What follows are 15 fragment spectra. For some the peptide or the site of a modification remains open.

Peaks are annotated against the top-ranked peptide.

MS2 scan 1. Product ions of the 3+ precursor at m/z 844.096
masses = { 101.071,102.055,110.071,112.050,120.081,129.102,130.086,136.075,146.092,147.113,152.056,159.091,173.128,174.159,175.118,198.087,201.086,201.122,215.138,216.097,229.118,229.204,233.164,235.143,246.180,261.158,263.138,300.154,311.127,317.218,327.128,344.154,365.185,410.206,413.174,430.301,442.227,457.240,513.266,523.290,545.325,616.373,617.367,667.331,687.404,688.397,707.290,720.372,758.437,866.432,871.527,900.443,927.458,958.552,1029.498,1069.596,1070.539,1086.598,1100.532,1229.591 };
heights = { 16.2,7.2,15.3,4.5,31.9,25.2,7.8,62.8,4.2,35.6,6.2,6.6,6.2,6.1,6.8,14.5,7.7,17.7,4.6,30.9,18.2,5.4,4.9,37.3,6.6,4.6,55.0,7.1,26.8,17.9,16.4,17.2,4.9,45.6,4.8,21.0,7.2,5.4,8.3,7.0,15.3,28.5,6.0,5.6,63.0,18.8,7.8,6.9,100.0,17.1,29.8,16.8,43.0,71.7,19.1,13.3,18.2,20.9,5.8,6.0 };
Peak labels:
147.113 y1 +K
246.180 y2 +V
317.218 y3 +A
430.301 y4 +L
545.325 y5 +D
616.373 y6 +A
687.404 y7 +A
758.437 y8 +A
871.527 y9 +L
958.552 y10 +S
1086.598 y11 +Q
263.138 b2 +VY
410.206 b3 +F
523.290 b4 +L
866.432 b7 +SQQ
1029.498 b8 +Y
1100.532 b9 +A
1229.591 b10 +E
129.102 y1-H2O
130.086 y1-NH3
1069.596 y11-NH3
720.372 b6-H2O
235.143 a2
173.128 internal LS-CO
198.087 internal SQ-H2O
201.086 internal AE
201.122 internal LS
216.097 internal SQ
229.118 internal DL
233.164 internal FL-CO
261.158 internal FL
300.154 internal ADL
344.154 internal SQQ
457.240 internal LSQQ
101.071 Q immonium
102.055 E immonium
120.081 F immonium
136.075 Y immonium
Best match: VYFLSQQYAESQQSLAAADLAVK
P(correct): 99%
Also possible: nothing close
Modifications: none; Share of listed intensity explained: 79%; Backbone bonds with an ion: 18 of 22; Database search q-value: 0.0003; Protein: Lipoprotein (VC_1896, Q9KQV2); Neutral mass: 2529.266 Da

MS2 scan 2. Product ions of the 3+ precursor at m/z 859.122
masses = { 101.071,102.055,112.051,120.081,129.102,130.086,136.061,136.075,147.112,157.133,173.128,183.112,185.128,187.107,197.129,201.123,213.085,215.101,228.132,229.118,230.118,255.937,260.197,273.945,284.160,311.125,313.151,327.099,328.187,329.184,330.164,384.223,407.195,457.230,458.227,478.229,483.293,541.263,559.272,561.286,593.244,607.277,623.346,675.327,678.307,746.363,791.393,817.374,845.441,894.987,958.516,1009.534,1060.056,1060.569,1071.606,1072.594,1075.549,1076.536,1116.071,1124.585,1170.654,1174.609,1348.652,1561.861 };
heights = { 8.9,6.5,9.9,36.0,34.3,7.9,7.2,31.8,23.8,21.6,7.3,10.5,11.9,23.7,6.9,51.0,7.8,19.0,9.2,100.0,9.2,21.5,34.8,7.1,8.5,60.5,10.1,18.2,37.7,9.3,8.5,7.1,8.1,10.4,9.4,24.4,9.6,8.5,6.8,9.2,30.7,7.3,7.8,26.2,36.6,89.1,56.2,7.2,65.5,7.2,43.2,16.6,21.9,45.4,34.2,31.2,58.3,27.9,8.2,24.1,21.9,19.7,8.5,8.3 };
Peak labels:
147.112 y1 +K
260.197 y2 +I
561.286 y5 +GED
675.327 y6 +N
746.363 y7 +A
845.441 y8 +V
958.516 y9 +L
1071.606 y10 +L
1170.654 y11 +V
894.987 y16^2
1009.534 y19^2 +GAT
1060.056 y20^2 +T
1124.585 y21^2 +E
229.118 b2 +LD
328.187 b3 +V
457.230 b4 +E
129.102 y1-H2O
130.086 y1-NH3
1116.071 y21-NH3^2
201.123 a2
187.107 internal DV-CO
215.101 internal DV
329.184 internal GATV
330.164 internal VET
102.055 E immonium
120.081 F immonium
Best match: LDVETGATVEFDKVLLVANGEDIK
P(correct): 99%
Also possible: nothing close
Modifications: none; Share of listed intensity explained: 53%; Backbone bonds with an ion: 14 of 23; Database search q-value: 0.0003; Protein: Large ribosomal subunit protein bL21 (rplU, Q9KUT0); Neutral mass: 2574.344 Da

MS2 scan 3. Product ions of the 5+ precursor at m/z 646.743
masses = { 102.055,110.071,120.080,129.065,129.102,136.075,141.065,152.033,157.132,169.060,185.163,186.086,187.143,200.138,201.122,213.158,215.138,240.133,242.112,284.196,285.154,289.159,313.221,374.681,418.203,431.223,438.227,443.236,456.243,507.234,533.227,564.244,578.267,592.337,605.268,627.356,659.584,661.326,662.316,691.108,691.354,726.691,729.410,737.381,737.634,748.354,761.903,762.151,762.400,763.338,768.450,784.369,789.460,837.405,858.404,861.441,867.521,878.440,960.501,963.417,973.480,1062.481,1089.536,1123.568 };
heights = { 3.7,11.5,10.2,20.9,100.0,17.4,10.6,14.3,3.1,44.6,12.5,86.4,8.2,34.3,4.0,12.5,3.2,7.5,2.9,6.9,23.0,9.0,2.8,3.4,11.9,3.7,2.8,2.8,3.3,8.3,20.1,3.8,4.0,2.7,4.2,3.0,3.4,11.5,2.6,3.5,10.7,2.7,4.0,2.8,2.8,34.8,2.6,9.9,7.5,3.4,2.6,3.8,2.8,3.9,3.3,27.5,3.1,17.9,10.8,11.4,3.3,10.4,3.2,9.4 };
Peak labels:
289.159 y3 +GGR
418.203 y4 +E
533.227 y5 +D
661.326 y6 +K
748.354 y7 +S
374.681 y7^2
861.441 y8 +L
431.223 y8^2
960.501 y9 +V
1123.568 y10 +Y
784.369 y14^2
1089.536 y19^2
726.691 y19^3
878.440 y24^3
186.086 b2 +GQ
285.154 b3 +V
169.060 b2-NH3
185.163 internal VL-CO
187.143 internal IT-CO
200.138 internal AK
201.122 internal SI
213.158 internal VL
215.138 internal IT
242.112 internal PGS
284.196 internal VLA
313.221 internal LAK
456.243 internal PGSIT
102.055 E immonium
110.071 H immonium
120.080 F immonium
136.075 Y immonium
Best match: GQVLAKPGSITPHTKFESEVYVLSKDEGGR
P(correct): 90%
Also possible: nothing close
Modifications: none; Share of listed intensity explained: 62%; Backbone bonds with an ion: 13 of 29; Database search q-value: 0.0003; Neutral mass: 3228.679 Da

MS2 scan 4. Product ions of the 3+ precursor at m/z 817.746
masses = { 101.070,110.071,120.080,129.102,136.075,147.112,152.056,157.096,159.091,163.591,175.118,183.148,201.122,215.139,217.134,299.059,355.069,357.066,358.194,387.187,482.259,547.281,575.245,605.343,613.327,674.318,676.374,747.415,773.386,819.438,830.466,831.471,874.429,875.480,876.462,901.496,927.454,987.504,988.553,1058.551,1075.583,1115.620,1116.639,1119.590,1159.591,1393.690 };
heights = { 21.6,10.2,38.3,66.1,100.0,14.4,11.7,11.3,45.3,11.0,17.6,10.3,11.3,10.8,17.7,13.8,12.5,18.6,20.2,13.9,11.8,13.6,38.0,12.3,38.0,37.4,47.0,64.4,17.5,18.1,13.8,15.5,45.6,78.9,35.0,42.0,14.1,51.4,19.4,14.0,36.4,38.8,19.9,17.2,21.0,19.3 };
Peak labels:
175.118 y1 +R
605.343 y5
676.374 y6 +A
747.415 y7 +A
875.480 y8 +Q
988.553 y9 +I
1075.583 y10 +S
215.139 b2 +LT
1058.551 y10-NH3
101.070 Q immonium
Best match: LTQTGSLGDVM[Oxidation]QESIQAAMTVVR
P(correct): 90%
Also possible: nothing close
Modifications: oxidation on M11; Share of listed intensity explained: 26%; Backbone bonds with an ion: 8 of 22; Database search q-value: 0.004; Protein: Lon protease (lon, Q9KQS8); Neutral mass: 2450.216 Da

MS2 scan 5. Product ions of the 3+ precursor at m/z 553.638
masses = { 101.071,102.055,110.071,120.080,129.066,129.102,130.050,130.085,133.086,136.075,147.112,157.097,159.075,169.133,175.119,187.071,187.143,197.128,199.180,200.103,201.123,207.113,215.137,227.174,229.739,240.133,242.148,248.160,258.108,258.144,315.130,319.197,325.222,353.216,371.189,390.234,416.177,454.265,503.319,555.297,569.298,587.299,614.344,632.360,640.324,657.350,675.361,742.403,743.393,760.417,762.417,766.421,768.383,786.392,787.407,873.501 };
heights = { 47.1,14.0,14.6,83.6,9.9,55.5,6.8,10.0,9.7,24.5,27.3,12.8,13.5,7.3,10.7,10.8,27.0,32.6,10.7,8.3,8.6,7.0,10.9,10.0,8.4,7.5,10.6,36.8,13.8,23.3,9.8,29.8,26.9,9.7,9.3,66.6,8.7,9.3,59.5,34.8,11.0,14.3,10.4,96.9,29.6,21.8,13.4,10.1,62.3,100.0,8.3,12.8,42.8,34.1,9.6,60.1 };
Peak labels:
147.112 y1 +K
248.160 y2 +T
319.197 y3 +A
390.234 y4 +A
503.319 y5 +I
632.360 y6 +E
760.417 y7 +Q
873.501 y8 +I
157.097 b2 +VG
258.144 b3 +T
587.299 b6 +ITD
786.392 b8 +AQ
130.085 y1-NH3
614.344 y6-H2O
742.403 y7-H2O
743.393 y7-NH3
240.133 b3-H2O
353.216 b4-H2O
454.265 b5-H2O
640.324 b7-H2O
768.383 b8-H2O
129.102 a2
159.075 internal GT
187.071 internal DA
187.143 internal TI-CO
197.128 internal TI-H2O
200.103 internal AQ
215.137 internal TI
242.148 internal QI
258.108 internal QE
315.130 internal DAQ
371.189 internal IQE
416.177 internal TDAQ
101.071 Q immonium
102.055 E immonium
Best match: VGTITDAQIQEIAATK
P(correct): 99%
Also possible: nothing close
Modifications: none; Share of listed intensity explained: 75%; Backbone bonds with an ion: 11 of 15; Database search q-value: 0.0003; Protein: Large ribosomal subunit protein uL11 (rplK, Q9KV34); Neutral mass: 1657.892 Da

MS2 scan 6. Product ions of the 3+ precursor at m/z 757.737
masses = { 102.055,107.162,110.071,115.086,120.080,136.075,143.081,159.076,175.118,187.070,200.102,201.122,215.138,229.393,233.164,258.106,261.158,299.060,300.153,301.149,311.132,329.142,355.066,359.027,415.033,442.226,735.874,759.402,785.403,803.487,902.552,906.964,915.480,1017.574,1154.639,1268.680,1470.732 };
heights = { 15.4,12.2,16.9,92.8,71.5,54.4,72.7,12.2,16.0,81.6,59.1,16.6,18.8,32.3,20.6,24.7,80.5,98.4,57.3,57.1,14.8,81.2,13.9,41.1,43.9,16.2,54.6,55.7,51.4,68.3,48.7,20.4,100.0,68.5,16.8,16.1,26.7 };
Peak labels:
175.118 y1 +R
803.487 y7
902.552 y8 +V
1017.574 y9 +D
1154.639 y10 +H
1268.680 y11 +N
1470.732 y13 +SD
735.874 y13^2
785.403 y14^2 +V
915.480 y16^2 +FL
143.081 b2 +AA
200.102 b3 +G
329.142 b4 +E
442.226 b5 +I
906.964 y16-NH3^2
311.132 b4-H2O
115.086 a2
301.149 a4
159.076 internal GE-CO
187.070 internal GE
201.122 internal SL
215.138 internal LT
233.164 internal IF-CO
258.106 internal AGE
261.158 internal IF
300.153 internal GEI
102.055 E immonium
110.071 H immonium
120.080 F immonium
Best match: AAGEIFLVSDNHDVSLTTLLR
P(correct): 50%
Also possible: AAGEIFLVSDNHDVSLTTLIR (confidence 50%)
The I/L forms fit the peaks equally well.
Neutral mass: 2270.189 Da

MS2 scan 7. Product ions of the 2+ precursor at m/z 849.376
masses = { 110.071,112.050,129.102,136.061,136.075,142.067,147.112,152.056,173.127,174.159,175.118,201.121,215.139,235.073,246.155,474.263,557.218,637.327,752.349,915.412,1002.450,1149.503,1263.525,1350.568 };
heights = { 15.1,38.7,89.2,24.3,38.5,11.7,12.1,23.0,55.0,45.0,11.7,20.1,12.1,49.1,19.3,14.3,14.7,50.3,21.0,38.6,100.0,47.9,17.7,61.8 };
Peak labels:
175.118 y1 +R
246.155 y2 +A
474.263 y4 +VE
637.327 y5 +Y
752.349 y6 +D
915.412 y7 +Y
1002.450 y8 +S
1149.503 y9 +F
1350.568 y11 +SN
201.121 b2 +TV
173.127 a2
235.073 internal M[Oxidation]S
136.075 Y immonium
Best match: TVM[Oxidation]SNFSYDYVEAR
P(correct): 99%
Also possible: nothing close
Modifications: oxidation on M3; Share of listed intensity explained: 63%; Backbone bonds with an ion: 10 of 13; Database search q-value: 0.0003; Protein: Outer membrane protein beta-barrel domain-containing protein (VC_1154, Q9KSV2); Neutral mass: 1696.737 Da

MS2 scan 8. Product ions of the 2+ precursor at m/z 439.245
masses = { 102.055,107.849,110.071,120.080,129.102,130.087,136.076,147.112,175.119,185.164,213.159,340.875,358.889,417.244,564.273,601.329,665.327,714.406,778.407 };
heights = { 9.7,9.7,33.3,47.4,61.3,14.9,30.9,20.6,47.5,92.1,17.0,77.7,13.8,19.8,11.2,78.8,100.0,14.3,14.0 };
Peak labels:
175.119 y1 +R
417.244 y3 +LE
665.327 y5 +TM[Oxidation]
778.407 y6 +L
213.159 b2 +VL
601.329 y5-CH4SO
185.164 a2
102.055 E immonium
Best match: VLTM[Oxidation]LER
P(correct): 99%
Also possible: nothing close
Modifications: oxidation on M4; Share of listed intensity explained: 53%; Backbone bonds with an ion: 4 of 6; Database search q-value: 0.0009; Protein: Chaperone protein HtpG (htpG, P22359); Neutral mass: 876.475 Da

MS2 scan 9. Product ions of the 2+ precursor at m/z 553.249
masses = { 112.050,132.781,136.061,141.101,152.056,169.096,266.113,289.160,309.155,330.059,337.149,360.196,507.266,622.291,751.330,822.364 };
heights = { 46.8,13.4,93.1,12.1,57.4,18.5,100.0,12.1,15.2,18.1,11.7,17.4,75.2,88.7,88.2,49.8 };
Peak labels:
289.160 y2 +NR
360.196 y3 +A
507.266 y4 +F
622.291 y5 +D
751.330 y6 +E
822.364 y7 +A
266.113 b3-H2O
337.149 b4-H2O
141.101 internal PA-CO
169.096 internal PA
Best match: EGPAEDFANR
P(correct): 99%
Also possible: nothing close
Modifications: none; Share of listed intensity explained: 66%; Backbone bonds with an ion: 6 of 9; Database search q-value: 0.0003; Protein: Chaperone protein HtpG (htpG, P22359); Neutral mass: 1104.483 Da

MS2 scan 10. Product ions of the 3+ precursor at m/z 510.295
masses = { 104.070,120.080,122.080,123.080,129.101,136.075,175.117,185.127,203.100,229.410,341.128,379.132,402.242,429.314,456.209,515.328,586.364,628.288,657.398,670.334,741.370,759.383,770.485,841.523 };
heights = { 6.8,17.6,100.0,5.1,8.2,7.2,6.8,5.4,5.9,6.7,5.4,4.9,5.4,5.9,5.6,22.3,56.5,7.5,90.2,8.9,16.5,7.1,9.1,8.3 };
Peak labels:
175.117 y1 +R
402.242 y3 +QV
515.328 y4 +L
586.364 y5 +A
657.398 y6 +A
770.485 y7 +I
841.523 y8 +A
759.383 b8
456.209 b5-H2O
670.334 b7-H2O
741.370 b8-H2O
203.100 a2
185.127 internal AL
Best match: TETAALTAIAALQVR
P(correct): 99%
Also possible: nothing close
Modifications: none; Share of listed intensity explained: 59%; Backbone bonds with an ion: 7 of 14; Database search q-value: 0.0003; Protein: Ribosomal RNA small subunit methyltransferase E (VC_0469, Q9KUP6); Neutral mass: 1527.863 Da

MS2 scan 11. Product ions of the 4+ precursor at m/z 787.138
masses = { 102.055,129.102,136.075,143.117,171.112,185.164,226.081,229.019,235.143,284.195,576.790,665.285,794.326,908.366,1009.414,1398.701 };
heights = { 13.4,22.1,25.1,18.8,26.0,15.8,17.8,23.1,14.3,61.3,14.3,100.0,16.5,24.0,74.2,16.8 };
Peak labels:
665.285 y5
794.326 y6 +E
908.366 y7 +N
1009.414 y8 +T
171.112 b2 +AV
284.195 b3 +I
143.117 a2
102.055 E immonium
136.075 Y immonium
Best match: AVIVADEFGVITHSELVNEITNEPDYDR
P(correct): 60%
Also possible: nothing close
Neutral mass: 3144.523 Da

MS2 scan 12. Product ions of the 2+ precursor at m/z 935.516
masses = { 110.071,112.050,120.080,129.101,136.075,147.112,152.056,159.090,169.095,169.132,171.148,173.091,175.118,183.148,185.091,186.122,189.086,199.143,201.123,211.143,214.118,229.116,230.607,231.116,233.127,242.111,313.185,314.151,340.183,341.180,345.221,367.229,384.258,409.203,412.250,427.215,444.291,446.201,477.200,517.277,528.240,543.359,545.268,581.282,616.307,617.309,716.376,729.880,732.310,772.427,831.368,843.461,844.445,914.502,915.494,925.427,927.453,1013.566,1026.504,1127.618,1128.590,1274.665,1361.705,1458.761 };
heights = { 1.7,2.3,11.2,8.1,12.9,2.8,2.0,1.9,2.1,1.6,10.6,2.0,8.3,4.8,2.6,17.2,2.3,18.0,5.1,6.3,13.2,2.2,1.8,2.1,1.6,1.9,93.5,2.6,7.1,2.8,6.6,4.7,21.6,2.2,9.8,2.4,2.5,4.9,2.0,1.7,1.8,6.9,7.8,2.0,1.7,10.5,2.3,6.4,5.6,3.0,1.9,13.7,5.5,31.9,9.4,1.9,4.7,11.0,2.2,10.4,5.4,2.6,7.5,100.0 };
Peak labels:
175.118 y1 +R
345.221 y3 +AV
444.291 y4 +V
543.359 y5 +V
772.427 y7 +ND
843.461 y8 +A
914.502 y9 +A
1013.566 y10 +V
1127.618 y11 +N
1274.665 y12 +F
1361.705 y13 +S
1458.761 y14 +P
729.880 y14^2
199.143 b2 +VV
313.185 b3 +N
412.250 b4 +V
171.148 a2
384.258 a4
185.091 internal PS
186.122 internal VN-CO
214.118 internal VN
446.201 internal PSFN
545.268 internal PSFNV
616.307 internal PSFNVA
120.080 F immonium
Best match: VVNVPSFNVAANDVVAVR
P(correct): 99%
Also possible: nothing close
Modifications: none; Share of listed intensity explained: 75%; Backbone bonds with an ion: 14 of 17; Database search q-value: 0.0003; Protein: Small ribosomal subunit protein uS4 (rpsD, Q9KP07); Neutral mass: 1869.017 Da

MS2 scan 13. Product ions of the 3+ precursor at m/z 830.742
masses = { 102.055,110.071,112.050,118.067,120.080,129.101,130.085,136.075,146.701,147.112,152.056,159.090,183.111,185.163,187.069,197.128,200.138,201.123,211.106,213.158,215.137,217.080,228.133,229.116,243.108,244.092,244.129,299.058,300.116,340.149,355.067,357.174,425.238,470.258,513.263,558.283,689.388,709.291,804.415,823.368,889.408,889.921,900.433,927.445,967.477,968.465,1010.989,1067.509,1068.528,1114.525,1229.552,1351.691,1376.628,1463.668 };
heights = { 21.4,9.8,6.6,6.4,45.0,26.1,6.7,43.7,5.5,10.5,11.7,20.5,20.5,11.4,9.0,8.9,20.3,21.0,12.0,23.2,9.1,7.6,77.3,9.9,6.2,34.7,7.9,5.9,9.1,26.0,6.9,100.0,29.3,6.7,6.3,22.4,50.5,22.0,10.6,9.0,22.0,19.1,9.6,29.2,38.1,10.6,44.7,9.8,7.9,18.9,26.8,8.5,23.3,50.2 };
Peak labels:
147.112 y1 +K
689.388 y6
804.415 y7 +D
967.477 y8 +Y
1376.628 y11 +FDF
1463.668 y12 +S
889.408 y15^2 +SNI
1010.989 y18^2 +SGV
1067.509 y19^2 +I
228.133 b2 +LN
357.174 b3 +E
470.258 b4 +I
129.101 y1-H2O
130.085 y1-NH3
244.129 y2-H2O
211.106 b2-NH3
340.149 b3-NH3
200.138 a2
183.111 internal IS-H2O
201.123 internal IS
217.080 internal DT
229.116 internal ID
244.092 internal NE
102.055 E immonium
120.080 F immonium
136.075 Y immonium
Best match: LNEISGVSNISFDFYDTGRIDK
P(correct): 90%
Also possible: nothing close
Modifications: none; Share of listed intensity explained: 67%; Backbone bonds with an ion: 10 of 21; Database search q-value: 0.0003; Protein: Plasmid-related protein (VC_0490, Q9KUM5); Neutral mass: 2489.204 Da

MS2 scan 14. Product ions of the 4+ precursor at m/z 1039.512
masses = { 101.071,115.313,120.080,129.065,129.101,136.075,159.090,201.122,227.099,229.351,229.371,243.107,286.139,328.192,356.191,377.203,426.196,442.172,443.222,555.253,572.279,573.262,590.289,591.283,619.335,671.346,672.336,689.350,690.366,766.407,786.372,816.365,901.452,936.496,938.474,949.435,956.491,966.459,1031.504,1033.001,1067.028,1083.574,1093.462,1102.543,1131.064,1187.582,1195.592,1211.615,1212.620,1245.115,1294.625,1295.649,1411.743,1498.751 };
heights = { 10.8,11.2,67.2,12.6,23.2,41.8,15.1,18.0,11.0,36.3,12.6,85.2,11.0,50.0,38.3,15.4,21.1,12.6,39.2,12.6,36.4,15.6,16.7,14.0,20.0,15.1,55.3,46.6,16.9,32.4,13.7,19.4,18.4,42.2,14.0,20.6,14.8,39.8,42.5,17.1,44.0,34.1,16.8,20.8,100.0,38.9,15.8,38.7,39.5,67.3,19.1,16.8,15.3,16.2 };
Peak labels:
377.203 y3 +TEK
619.335 y5 +NK
766.407 y6 +F
936.496 y8 +GL
1083.574 y9 +F
1211.615 y10 +Q
1411.743 y12 +TV
1031.504 y18^2
1067.028 y19^2 +A
1102.543 y20^2 +A
1131.064 y21^2 +G
1187.582 y22^2 +L
1245.115 y23^2 +D
1294.625 y24^2 +V
129.065 b2 +GA
243.107 b3 +N
356.191 b4 +L
443.222 b5 +S
590.289 b6 +F
689.350 b7 +V
966.459 b9 +NY
129.101 y1-H2O
426.196 b5-NH3
572.279 b6-H2O
573.262 b6-NH3
671.346 b7-H2O
672.336 b7-NH3
786.372 b8-NH3
949.435 b9-NH3
101.071 a2
201.122 internal LS
286.139 internal DLG
120.080 F immonium
136.075 Y immonium
1212.620 y10+i
Best match: GANLSFVNYSEGNTLVDLGAANFSNTSTVQFGLFNKTEK
P(correct): 90%
Also possible: nothing close
Modifications: none; Share of listed intensity explained: 78%; Backbone bonds with an ion: 21 of 38; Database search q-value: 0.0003; Protein: PhaC PHA synthase (VC_2662, Q9KNR9); Neutral mass: 4154.019 Da

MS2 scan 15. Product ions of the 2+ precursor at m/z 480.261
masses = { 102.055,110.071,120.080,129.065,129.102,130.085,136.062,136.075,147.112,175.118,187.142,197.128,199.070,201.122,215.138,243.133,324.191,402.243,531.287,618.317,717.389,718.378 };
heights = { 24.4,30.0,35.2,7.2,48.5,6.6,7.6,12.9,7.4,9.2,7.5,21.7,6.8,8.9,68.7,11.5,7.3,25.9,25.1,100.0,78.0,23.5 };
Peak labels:
175.118 y1 +R
402.243 y3 +LN
531.287 y4 +E
618.317 y5 +S
717.389 y6 +V
243.133 b2 +EI
324.191 b3-H2O
102.055 a1
215.138 a2
Best match: EIVSELNR
P(correct): 99%
Also possible: nothing close
Modifications: none; Share of listed intensity explained: 61%; Backbone bonds with an ion: 5 of 7; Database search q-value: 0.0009; Protein: ATP-dependent protease ATPase subunit HslU (hslU, Q9KNQ7); Neutral mass: 958.507 Da

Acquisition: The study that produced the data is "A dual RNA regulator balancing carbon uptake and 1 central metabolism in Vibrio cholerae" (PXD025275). Sample: Vibrio cholerae O1 biovar El Tor str. N16961. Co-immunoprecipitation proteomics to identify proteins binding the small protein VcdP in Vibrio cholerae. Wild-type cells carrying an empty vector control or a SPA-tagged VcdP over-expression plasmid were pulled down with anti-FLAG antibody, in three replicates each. Experimental condition: material: cell lysate immunoprecipitate; genotype: wild type with empty vector control; treatment: anti-FLAG pull-down; medium: LB; time: mid-log phase. Enzyme: trypsin. Acquisition: HCD on Q Exactive Plus.